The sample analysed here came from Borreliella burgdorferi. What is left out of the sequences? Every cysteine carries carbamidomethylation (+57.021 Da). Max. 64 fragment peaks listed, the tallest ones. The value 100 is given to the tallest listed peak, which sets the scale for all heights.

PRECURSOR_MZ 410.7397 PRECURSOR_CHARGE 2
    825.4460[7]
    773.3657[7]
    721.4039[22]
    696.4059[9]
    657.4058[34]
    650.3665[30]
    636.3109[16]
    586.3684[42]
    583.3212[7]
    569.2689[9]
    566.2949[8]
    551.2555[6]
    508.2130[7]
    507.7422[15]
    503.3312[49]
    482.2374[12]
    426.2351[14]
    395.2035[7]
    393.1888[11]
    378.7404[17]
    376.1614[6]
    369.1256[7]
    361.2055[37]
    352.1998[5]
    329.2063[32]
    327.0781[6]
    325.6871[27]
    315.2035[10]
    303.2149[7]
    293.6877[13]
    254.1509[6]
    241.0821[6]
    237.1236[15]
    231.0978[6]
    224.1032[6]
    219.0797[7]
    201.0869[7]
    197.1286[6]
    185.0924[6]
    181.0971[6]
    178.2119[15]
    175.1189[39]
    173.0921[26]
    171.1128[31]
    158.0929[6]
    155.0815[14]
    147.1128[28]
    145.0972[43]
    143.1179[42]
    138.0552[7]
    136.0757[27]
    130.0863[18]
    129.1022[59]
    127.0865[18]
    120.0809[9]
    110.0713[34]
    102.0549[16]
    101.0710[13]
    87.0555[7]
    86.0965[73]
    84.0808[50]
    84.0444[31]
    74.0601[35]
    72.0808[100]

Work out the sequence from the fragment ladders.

The 2+ precursor at m/z 410.7397 corresponds to a neutral mass of 819.465 Da.

y series, read from the C-terminus, beginning at water plus a proton (19.018):
y1 175.1189: +156.1011 = R
y2 303.2149: +128.0960 = K
y4 503.3312: +200.1163 = a gap consistent with L/I + S, or T + V
y5 650.3665: +147.0353 = M(+15.99)
y6 721.4039: +71.0374 = A
MH+ exceeds the last y ion by 99.07, corresponding to V

Sequence with mass gaps: VAM[+15.9949](200.1163 Da)KR.

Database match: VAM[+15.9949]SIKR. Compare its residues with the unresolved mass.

200.1163 Da is SI, whose residues add up to 200.116.
Peptide mass: 819.464 Da (calculated).

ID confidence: confident, 99%
Interpreted peaks:
  175.1189 y1
  303.2149 y2
  503.3312 y4
  650.3665 y5
  325.6871 y5++
  721.4039 y6
  361.2055 y6++
  171.1128 b2
  158.0929 y1-NH3
  586.3684 y5-CH4SO
  293.6877 y5-CH4SO++
  657.4058 y6-CH4SO
  329.2063 y6-CH4SO++
  352.1998 y6-H2O++
  254.1509 b3-CH4SO
  143.1179 a2
  378.7404 precursor-CH4SO++
  72.0808 imm. V
  84.0808 imm. K-NH3
  86.0965 imm. L/I